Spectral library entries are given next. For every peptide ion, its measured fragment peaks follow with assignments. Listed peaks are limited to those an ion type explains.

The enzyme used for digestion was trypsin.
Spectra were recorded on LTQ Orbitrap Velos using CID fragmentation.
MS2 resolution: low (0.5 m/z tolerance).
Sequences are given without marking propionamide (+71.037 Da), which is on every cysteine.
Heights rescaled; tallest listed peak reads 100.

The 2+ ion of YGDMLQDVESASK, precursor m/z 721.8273
336.10 ; intensité 26 "b3" | 392.21 ; intensité 16 "y4" | 467.25 ; intensité 8 "b4" | 504.29 ; intensité 7 "y5-NH3" | 521.27 ; intensité 26 "y5" | 552.29 ; intensité 13 "a5" | 580.29 ; intensité 30 "b5" | 581.28 ; intensité 7 "b5 iso1"
620.34 ; intensité 19 "y6" | 708.32 ; intensité 18 "b6" | 709.38 ; intensité 9 "b6 iso1" | 713.06 ; intensité 24 "prec-H2O²⁺" | 735.36 ; intensité 55 "y7" | 736.36 ; intensité 14 "y7 iso1" | 823.40 ; intensité 9 "b7" | 846.42 ; intensité 20 "y8-NH3"
863.42 ; intensité 100 "y8" | 864.44 ; intensité 31 "y8 iso1" | 905.41 ; intensité 12 "b8-NH3" | 922.53 ; intensité 10 "b8" | 976.53 ; intensité 61 "y9" | 977.53 ; intensité 25 "y9 iso1" | 1051.48 ; intensité 11 "b9" | 1107.55 ; intensité 15 "y10"
1108.58 ; intensité 8 "y10 iso1" | 1222.63 ; intensité 10 "y11" | 1223.65 ; intensité 9 "y11 iso1" | 1279.72 ; intensité 8 "y12"
Match confidence: 99%

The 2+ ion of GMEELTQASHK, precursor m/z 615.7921
284.17 ; intensité 7 "y2" | 318.08 ; intensité 8 "b3" | 353.19 ; intensité 6 "y3-H2O" | 371.25 ; intensité 18 "y3" | 372.23 ; intensité 7 "y3 iso1" | 424.35 ; intensité 7 "y4-H2O" | 442.28 ; intensité 26 "y4" | 447.16 ; intensité 14 "b4"
457.39 ; intensité 11 "y8²⁺" | 512.91 ; intensité 49 "y9-H2O²⁺" | 521.95 ; intensité 52 "y9²⁺" | 532.28 ; intensité 9 "a5" | 542.23 ; intensité 6 "b5-H2O" | 552.34 ; intensité 6 "y5-H2O" | 553.36 ; intensité 9 "y5-NH3" | 560.29 ; intensité 14 "b5"
570.34 ; intensité 29 "y5" | 571.34 ; intensité 8 "y5 iso1" | 607.03 ; intensité 69 "prec-H2O²⁺" | 643.37 ; intensité 5 "b6-H2O" | 653.40 ; intensité 10 "y6-H2O" | 661.33 ; intensité 9 "b6" | 671.44 ; intensité 100 "y6" | 672.45 ; intensité 25 "y6 iso1"
766.50 ; intensité 6 "y7-H2O" | 771.42 ; intensité 7 "b7-H2O" | 784.50 ; intensité 52 "y7" | 785.56 ; intensité 18 "y7 iso1" | 789.38 ; intensité 7 "b7" | 842.42 ; intensité 6 "b8-H2O" | 860.48 ; intensité 7 "b8" | 895.57 ; intensité 5 "y8-H2O"
913.55 ; intensité 34 "y8" | 914.56 ; intensité 12 "y8 iso1" | 929.48 ; intensité 6 "b9-H2O" | 947.43 ; intensité 5 "b9" | 1042.57 ; intensité 20 "y9" | 1043.61 ; intensité 9 "y9 iso1" | 1066.57 ; intensité 5 "b10-H2O" | 1084.55 ; intensité 12 "b10"
Match confidence: 99%

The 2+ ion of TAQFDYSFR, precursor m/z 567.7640
301.13 ; intensité 4 "b3" | 322.21 ; intensité 7 "y2" | 409.22 ; intensité 13 "y3" | 448.31 ; intensité 6 "b4" | 472.82 ; intensité 43 "y7-H2O²⁺" | 481.79 ; intensité 55 "y7²⁺" | 517.40 ; intensité 8 "y8²⁺" | 558.52 ; intensité 100 "prec-H2O²⁺"
687.35 ; intensité 19 "y5" | 709.33 ; intensité 4 "b6-NH3" | 726.28 ; intensité 4 "b6" | 834.46 ; intensité 49 "y6" | 835.44 ; intensité 5 "y6 iso1" | 945.49 ; intensité 4 "y7-NH3" | 962.49 ; intensité 18 "y7" | 963.54 ; intensité 8 "y7 iso1"
Match confidence: 98%

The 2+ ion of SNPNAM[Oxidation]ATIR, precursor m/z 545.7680
202.03 ; intensité 3 "b2" | 445.30 ; intensité 100 "y8²⁺" | 537.03 ; intensité 15 "prec-H2O²⁺" | 607.28 ; intensité 2 "y5" | 889.48 ; intensité 13 "y8" | 890.52 ; intensité 3 "y8 iso1"
Match confidence: 99%